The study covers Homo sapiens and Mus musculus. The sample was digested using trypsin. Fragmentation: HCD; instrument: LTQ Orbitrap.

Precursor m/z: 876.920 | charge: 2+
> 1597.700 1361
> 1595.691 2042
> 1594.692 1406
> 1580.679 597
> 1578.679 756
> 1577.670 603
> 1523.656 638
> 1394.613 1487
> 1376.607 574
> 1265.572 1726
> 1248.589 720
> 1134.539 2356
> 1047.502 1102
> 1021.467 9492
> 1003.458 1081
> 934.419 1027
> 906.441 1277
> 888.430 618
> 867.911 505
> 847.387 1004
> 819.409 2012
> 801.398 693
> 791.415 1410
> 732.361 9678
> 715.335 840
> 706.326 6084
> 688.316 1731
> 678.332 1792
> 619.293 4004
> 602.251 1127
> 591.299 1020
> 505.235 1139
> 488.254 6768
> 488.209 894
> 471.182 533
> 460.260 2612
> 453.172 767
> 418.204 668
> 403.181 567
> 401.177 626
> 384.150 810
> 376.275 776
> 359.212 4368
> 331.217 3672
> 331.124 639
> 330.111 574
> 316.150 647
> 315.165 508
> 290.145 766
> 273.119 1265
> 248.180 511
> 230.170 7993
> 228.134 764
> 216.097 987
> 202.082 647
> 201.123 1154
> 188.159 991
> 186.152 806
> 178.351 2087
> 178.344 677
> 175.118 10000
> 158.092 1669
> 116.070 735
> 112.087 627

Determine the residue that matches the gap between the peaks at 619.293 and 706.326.
Here the gap is 87.033, a match for serine (S) with its residue mass of 87.032.

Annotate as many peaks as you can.
y1+ +R = 175.118, y2+ +D = 290.145, y3+ +Q = 418.204, y4+ +S = 505.235, y6+ +LN = 732.361, y7+ +D = 847.387, y8+ +S = 934.419, y9+ +L = 1047.502, y11+ +MS = 1265.572, y12+ +E = 1394.613, b1+ +[+229.1629]-E = 359.212, b2+ +E = 488.254, b3+ +M = 619.293, b4+ +S = 706.326, b5+ +L = 819.409, b6+ +S = 906.441, b7+ +D = 1021.467, b9+ +LN = 1248.589, y1-NH3+ = 158.092, y2-NH3+ = 273.119, y3-NH3+ = 401.177, y4-NH3+ = 488.209, y5-NH3+ = 602.251, y6-NH3+ = 715.335, y12-H2O+ = 1376.607, b4-H2O+ = 688.316, b5-H2O+ = 801.398, b6-H2O+ = 888.430, b7-H2O+ = 1003.458, a1+ = 331.217, a2+ = 460.260, a3+ = 591.299, a4+ = 678.332, a5+ = 791.415, precursor-H2O++ = 867.911, internal SL = 201.123, internal NS = 202.082, internal SQ = 216.097, internal LN = 228.134, internal LNS = 315.165, internal LSD = 316.150, internal SQD = 331.124, internal SLSD = 403.181, imm R-NH3 = 112.087, intact tag = 230.170

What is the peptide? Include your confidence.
{"[+229.1629]-EEMSLSDLNSQDR": 0.99}

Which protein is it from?
Starch-binding domain-containing protein 1 (STBD1, O95210, Homo sapiens), residues 185 to 197.

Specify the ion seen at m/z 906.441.
The identity of the m/z 906.441 peak is b6+: the first 6 residues (EEMSLS), charge 1+.

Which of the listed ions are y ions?
y1, y2, y3, y4, y6, y7, y8, y9, y11 and y12.